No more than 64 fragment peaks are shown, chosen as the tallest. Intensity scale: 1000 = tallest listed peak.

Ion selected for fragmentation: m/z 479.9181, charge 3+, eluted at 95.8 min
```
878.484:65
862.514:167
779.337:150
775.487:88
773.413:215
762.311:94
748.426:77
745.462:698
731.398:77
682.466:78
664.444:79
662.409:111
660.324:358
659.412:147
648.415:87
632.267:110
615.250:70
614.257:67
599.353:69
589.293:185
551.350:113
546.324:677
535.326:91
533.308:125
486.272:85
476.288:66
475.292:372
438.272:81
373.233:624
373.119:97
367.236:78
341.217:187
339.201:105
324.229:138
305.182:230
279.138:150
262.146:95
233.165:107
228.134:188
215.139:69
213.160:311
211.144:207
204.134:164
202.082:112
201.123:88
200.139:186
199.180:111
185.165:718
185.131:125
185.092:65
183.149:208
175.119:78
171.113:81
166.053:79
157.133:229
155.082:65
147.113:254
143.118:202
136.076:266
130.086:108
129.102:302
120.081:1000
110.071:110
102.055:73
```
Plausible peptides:
- ENM[+15.9949]LAGFIAGITGK	99%
Chemical formula: C63H104N16O20S
Monoisotopic mass: 1436.7334 Da
Error: -0.6 ppm
Matched intensity: 34%
Precursor neutral mass: 1436.732 Da
Order not shown by the fragments: E1-G6, G10-I11
Peak assignments:
y1 147.113
y2 204.134
y3 305.182
y5 475.292
y6 546.324
y7 659.412
b6 632.267
b7 779.337
y1-H2O 129.102
y1-NH3 130.086
y4-NH3++ 201.123
b3-H2O 373.119
b6-H2O 614.257
b6-NH3 615.250
b7-NH3 762.311
a1 102.055
F immonium 120.081
Apparently also in the isolation window: NLLPLIIANGGVDK, charge 3, m/z 479.62; its peaks: b2 228.134, b3 341.217, b4 438.272, y6 589.293, y8 773.413

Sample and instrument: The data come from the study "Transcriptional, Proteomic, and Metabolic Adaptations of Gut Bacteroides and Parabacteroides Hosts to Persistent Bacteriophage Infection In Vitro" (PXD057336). Peptides were produced with trypsin as the protease. MS/MS on Orbitrap Exploris 480, fragmentation by HCD.